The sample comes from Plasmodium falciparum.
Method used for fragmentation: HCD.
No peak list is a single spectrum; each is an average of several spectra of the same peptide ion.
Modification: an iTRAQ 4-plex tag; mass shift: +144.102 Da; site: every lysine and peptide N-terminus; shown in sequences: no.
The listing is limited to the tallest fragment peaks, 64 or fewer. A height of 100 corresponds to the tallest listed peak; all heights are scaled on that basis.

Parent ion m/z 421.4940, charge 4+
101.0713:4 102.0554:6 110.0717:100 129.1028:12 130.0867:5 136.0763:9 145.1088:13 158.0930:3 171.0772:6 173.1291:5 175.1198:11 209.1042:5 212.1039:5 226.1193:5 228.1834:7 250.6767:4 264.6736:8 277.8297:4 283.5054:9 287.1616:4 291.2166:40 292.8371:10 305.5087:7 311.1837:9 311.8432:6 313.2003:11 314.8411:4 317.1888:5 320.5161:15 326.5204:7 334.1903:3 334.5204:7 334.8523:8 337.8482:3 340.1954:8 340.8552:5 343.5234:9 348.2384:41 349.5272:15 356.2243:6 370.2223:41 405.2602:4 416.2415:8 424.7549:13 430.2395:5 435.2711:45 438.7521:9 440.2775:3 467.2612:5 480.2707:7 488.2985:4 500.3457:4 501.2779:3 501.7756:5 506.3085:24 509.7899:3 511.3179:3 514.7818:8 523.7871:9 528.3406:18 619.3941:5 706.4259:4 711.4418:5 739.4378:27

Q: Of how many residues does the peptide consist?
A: Its length is 14 residues.

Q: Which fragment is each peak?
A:
y1: 291.22
y2: 348.24
y3: 435.27
y4: 506.31
y5: 619.39
y6: 706.43
b4: 528.34
b4 2+: 264.67
b5 2+: 313.20
b6: 739.44
b6 2+: 370.22
b7 2+: 438.75
b7 3+: 292.84
b8 3+: 326.52
y4-H2O: 488.30
b3-NH3: 440.28
b4-NH3: 511.32
b7-NH3 2+: 430.24
b8-H2O 2+: 480.27
b9-H2O 2+: 523.79
a4: 500.35
a6: 711.44
internal PN: 212.10
immonium H: 110.07
cleaved tag: 145.11

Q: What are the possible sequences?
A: RGVAPNHTSLASGK
Match confidence: 99%

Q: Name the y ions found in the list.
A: y1, y2, y3, y4, y5 and y6.

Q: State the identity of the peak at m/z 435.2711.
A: The peak at m/z 435.2711 is assigned to y3, which represents the last 3 residues (SGK), charge 1+.